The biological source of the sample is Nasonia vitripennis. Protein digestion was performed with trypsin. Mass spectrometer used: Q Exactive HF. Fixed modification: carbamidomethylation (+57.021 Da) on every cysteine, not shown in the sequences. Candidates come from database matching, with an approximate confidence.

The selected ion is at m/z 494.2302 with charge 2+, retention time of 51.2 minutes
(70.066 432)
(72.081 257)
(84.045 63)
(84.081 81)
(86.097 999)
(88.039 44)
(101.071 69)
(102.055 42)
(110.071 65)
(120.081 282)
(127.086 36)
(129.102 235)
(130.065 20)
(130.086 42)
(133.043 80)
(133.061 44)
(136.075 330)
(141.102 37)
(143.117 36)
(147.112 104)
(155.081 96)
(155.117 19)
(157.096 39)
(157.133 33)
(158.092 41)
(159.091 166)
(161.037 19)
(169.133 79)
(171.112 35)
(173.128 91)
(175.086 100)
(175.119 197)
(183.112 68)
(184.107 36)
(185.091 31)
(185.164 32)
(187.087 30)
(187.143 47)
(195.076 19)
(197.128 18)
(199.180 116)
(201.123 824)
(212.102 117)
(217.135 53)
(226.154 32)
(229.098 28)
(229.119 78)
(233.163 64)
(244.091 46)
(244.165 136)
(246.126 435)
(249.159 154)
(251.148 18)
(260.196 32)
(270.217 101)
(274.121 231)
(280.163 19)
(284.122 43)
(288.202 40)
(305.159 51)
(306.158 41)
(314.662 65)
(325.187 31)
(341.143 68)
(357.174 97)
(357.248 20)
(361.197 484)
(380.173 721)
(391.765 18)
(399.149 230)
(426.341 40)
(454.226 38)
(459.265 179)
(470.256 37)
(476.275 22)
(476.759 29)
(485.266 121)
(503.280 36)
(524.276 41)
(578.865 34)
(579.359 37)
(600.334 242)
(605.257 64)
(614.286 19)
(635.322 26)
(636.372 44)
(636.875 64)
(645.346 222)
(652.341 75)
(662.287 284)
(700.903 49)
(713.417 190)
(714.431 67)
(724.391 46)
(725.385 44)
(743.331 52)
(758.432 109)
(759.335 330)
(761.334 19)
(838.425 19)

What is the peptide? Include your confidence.
DIPGEDWR (fairly high)

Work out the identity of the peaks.
86.097 immonium L/I; 201.123 a2; 380.173 y6(2+); 361.197 y2; 70.066 immonium P; 759.335 y6; 662.287 y5; 399.149 int(PGED); 175.119 y1; 159.091 immonium W; 155.081 int(PG); 229.119 b2; 84.045 immonium E-H2O; 88.039 a1; 284.122 int(PGE); 102.055 immonium E; 158.092 y1-NH3; 127.086 int(PG-CO)

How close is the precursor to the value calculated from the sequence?
m/z (calc) = 494.2302; error = +0.1 ppm.

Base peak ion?
The identity of the m/z 86.097 peak is immonium L/I: the immonium ion of leucine or isoleucine.

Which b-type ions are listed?
b2.